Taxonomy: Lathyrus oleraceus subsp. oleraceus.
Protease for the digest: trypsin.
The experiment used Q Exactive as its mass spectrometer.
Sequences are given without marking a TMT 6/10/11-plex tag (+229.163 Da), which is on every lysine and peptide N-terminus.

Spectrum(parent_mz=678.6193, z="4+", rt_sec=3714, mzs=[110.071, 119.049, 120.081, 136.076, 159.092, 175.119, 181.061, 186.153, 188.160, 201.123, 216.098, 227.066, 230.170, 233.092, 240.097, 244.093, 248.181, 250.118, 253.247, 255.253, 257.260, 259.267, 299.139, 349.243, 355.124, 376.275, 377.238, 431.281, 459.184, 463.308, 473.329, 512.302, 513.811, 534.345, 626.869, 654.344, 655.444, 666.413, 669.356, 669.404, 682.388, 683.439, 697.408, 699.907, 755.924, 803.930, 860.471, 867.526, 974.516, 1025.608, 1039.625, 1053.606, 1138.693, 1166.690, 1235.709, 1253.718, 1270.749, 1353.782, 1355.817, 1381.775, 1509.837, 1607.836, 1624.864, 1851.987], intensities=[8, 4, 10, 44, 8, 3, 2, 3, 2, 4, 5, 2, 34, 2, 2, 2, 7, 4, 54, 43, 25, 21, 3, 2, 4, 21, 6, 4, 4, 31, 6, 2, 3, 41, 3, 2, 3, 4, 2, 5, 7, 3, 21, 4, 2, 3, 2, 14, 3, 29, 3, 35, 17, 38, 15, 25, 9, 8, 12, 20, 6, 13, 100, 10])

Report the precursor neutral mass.
2710.448 Da, from (m/z − 1.00728) × 4.

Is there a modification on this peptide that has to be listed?
None to report.

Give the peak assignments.
y1 = 376.28 | y2 = 463.31 | y3 = 534.35 | y4 = 697.41 | y5 = 860.47 | y6 = 974.52 | b4 = 683.44 | b6 = 867.53 | b7 = 1053.61 | b8 = 1166.69 | b9 = 1253.72 | b10 = 1381.78 | b11 = 1509.84 | b12 = 1624.86 | b14 = 1851.99 | b4-NH3 = 666.41 | b9-H2O = 1235.71 | b10-H2O++ = 682.39 | b12-NH3 = 1607.84 | b12-H2O++ = 803.93 | a4 = 655.44 | a7 = 1025.61 | a8 = 1138.69 | a10 = 1353.78 | int. LS = 201.12 | int. SQ = 216.10 | int. QD = 244.09 | int. SQQD = 459.18 | imm Y = 136.08 | imm W = 159.09 | intact tag = 230.17

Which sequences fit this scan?
SRPLPSWLSQQDINYYASK, probability 0.99

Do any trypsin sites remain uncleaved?
None present.